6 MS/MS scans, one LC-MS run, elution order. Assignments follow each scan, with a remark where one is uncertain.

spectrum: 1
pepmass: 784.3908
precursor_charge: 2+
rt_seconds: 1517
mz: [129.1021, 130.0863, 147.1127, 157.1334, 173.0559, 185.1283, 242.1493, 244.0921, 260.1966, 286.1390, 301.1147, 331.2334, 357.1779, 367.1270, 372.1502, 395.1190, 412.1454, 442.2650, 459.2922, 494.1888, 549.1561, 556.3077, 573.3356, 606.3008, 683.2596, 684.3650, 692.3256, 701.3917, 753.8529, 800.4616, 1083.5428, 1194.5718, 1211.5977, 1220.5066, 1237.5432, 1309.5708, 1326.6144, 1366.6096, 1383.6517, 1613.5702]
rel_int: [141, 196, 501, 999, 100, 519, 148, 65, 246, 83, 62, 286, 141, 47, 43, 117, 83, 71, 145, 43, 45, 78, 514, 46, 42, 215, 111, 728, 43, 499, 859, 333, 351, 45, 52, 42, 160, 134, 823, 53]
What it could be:
1) ALGDQN[Ammonia-loss]GEVQNQAIK, 70%
Annotation: 129.1021 is y1-H2O+; 130.0863 is y1-NH3+; 147.1127 is y1+; 157.1334 is a2+; 173.0559 is internal GD; 185.1283 is b2+; 242.1493 is b3+; 244.0921 is internal DQ; 260.1966 is y2+; 286.1390 is internal LGD; 301.1147 is internal GDQ; 331.2334 is y3+; 357.1779 is b4+; 412.1454 is internal QN[Ammonia-loss]GE; 442.2650 is y4-NH3+; 459.2922 is y4+; 556.3077 is y5-NH3+; 573.3356 is y5+; 606.3008 is y11++; 684.3650 is y6-NH3+; 692.3256 is y13++; 701.3917 is y6+; 800.4616 is y7+; 1083.5428 is y10+; 1194.5718 is y11-NH3+; 1211.5977 is y11+; 1220.5066 is b12-NH3+; 1237.5432 is b12+; 1383.6517 is y13+

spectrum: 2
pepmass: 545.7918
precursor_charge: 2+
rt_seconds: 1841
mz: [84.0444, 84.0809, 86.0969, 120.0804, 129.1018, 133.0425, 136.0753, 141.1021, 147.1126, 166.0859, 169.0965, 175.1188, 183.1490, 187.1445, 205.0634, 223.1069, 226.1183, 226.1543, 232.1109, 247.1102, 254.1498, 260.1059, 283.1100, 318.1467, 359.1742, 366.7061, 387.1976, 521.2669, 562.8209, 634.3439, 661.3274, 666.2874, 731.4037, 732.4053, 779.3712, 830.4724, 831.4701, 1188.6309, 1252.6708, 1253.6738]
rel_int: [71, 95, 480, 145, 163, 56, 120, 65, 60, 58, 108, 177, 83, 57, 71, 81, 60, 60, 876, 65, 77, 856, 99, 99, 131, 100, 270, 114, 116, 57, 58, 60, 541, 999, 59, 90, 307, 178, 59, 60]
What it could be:
1) C[Carbamidomethyl]VVPIATSSR with an M+1 precursor, 99%
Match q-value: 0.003
Annotation: 86.0969 is immonium L/I; 133.0425 is a1+; 175.1188 is y1+; 232.1109 is a2+; 260.1059 is b2+; 359.1742 is b3+; 521.2669 is y5+; 731.4037 is y7+; 732.4053 is y7+ 13C; 830.4724 is y8+; 831.4701 is y8+ 13C

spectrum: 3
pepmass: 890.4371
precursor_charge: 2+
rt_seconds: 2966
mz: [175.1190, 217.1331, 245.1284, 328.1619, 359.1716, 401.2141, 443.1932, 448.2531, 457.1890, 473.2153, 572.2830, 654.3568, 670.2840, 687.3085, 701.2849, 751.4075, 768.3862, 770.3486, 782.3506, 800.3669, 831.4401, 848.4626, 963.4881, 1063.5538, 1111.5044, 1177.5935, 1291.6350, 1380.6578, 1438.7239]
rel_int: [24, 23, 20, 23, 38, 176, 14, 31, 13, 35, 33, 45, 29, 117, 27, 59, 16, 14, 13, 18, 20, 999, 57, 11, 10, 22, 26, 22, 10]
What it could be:
1) GSTPFNNVDPPPGVPER, 90%
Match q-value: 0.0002
Peptide ends: one end was not made by the enzyme
Annotation: 175.1190 is y1+; 217.1331 is internal PF-CO; 245.1284 is internal PF; 328.1619 is internal NNV; 359.1716 is internal PFN; 401.2141 is y3+; 448.2531 is internal PPPGV; 473.2153 is internal PFNN; 572.2830 is internal PFNNV; 654.3568 is y6+; 687.3085 is internal PFNNVD; 701.2849 is b7-NH3+; 751.4075 is y7+; 831.4401 is y8-NH3+; 848.4626 is y8+; 963.4881 is y9+

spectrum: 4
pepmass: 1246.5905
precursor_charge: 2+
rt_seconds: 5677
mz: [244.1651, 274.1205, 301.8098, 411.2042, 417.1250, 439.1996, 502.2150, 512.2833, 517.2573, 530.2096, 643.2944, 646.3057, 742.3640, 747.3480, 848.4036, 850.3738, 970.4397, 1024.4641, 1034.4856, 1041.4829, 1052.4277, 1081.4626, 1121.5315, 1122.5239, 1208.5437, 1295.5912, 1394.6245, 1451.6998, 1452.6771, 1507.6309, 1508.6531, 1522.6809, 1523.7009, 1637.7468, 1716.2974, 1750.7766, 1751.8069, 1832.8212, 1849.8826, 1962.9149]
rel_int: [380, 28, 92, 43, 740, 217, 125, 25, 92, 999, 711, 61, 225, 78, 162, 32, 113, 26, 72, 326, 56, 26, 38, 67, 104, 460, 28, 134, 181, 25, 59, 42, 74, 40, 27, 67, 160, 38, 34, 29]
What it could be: no confident match

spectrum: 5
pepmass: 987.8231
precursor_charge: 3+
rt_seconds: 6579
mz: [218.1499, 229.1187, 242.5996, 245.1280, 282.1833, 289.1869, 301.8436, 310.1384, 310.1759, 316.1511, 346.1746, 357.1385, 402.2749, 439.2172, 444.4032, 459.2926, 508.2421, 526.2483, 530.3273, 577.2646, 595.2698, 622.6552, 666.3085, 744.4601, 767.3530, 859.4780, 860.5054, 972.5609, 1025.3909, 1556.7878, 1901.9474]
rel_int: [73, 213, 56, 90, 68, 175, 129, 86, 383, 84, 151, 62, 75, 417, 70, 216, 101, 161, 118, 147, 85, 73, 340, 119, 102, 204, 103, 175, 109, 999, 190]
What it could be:
1) EVVES[Dehydrated]SATSSTPFTPTEQELDTLAGLAAK, 20%
2) EVVESS[Dehydrated]ATSSTPFTPTEQELDTLAGLAAK, 10%
3) EVVE[Dehydrated]SSATSSTPFTPTEQELDTLAGLAAK, 5%
The fragments leave the site open.
Annotation, assuming the first: 218.1499 is y2+; 229.1187 is b2+; 245.1280 is internal PF; 289.1869 is y3+; 310.1759 is b3-H2O+; 346.1746 is internal TPF; 357.1385 is internal ES[Dehydrated]SA; 402.2749 is y4+; 439.2172 is b4-H2O+; 459.2926 is y5+; 508.2421 is b5-H2O+; 526.2483 is b5+; 530.3273 is y6+; 595.2698 is b6-H2O+; 666.3085 is b7-H2O+; 744.4601 is y8+; 767.3530 is b8-H2O+; 859.4780 is y9+; 972.5609 is y10+; 1556.7878 is y15+

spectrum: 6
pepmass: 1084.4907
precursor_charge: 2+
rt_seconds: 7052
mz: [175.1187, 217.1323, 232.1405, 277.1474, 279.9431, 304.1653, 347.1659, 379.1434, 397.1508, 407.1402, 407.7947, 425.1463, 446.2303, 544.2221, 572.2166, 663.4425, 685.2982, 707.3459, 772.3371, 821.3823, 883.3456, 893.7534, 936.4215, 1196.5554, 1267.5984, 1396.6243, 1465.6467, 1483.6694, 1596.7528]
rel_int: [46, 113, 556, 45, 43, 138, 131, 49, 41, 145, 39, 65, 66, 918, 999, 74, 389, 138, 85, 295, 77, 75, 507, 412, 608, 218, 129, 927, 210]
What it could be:
1) C[Pyro-carbamidomethyl]PSPFLSEALFDNGGFVDGR, 70%
Annotation: 175.1187 is y1+; 232.1405 is y2+; 304.1653 is internal GFV; 347.1659 is y3+; 397.1508 is a4+; 407.1402 is b4-H2O+; 425.1463 is b4+; 446.2303 is y4+; 544.2221 is a5+; 572.2166 is b5+; 685.2982 is b6+; 707.3459 is y7+; 772.3371 is b7+; 821.3823 is y8+; 883.3456 is b8-H2O+; 936.4215 is y9+; 1196.5554 is y11+; 1267.5984 is y12+; 1396.6243 is y13+; 1465.6467 is y14-H2O+; 1483.6694 is y14+; 1596.7528 is y15+

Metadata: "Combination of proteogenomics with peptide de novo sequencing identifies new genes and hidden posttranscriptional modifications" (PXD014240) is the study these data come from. Taxonomy: Sordaria macrospora. Sample conditions: strain: R19027 (wild type); genotype: wild type; genome: PRJNA391581; material: mycelium; time: 7 days; medium: BMM liquid medium; method: trypsin digestion, pH 8. The sample was digested using trypsin.